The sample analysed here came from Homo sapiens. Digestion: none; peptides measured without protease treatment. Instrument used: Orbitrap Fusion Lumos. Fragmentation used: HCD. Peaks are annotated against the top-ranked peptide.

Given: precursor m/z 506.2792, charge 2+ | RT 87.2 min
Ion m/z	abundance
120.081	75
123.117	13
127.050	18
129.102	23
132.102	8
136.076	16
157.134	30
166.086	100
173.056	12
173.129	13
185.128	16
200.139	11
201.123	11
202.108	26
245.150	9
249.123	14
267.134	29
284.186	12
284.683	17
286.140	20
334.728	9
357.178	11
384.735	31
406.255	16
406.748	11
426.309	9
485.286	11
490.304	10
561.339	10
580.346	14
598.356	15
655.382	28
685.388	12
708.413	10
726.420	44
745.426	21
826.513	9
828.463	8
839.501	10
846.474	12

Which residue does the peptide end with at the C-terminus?
Phenylalanine (F)

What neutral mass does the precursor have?
Neutral mass = 2 × (m/z − 1.00728) = 1010.544 Da.

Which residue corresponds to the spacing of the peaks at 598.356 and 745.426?
The gap comes to 147.070. The residue that fits is phenylalanine (F), residue mass 147.068.

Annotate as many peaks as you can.
166.086 y_1
120.081 imm F
726.420 y_6
157.134 int. LA-CO
267.134 y_2
655.382 y_5
745.426 b_7
286.140 b_3
185.128 int. LA
598.356 b_6
580.346 b_6-H2O
249.123 y_2-H2O
846.474 b_8
173.056 b_2
200.139 int. AK
357.178 b_4
708.413 y_6-H2O
839.501 y_7
490.304 int. KLFT
426.309 int. LAKL
828.463 b_8-H2O

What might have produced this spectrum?
GDLAKLFTF, probability 0.99

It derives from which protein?
Plexin-D1 (PLXND1, Q9Y4D7), residues 247 to 255.

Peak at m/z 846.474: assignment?
What appears at m/z 846.474 is b_8, namely the first 8 residues (GDLAKLFT), charge 1+.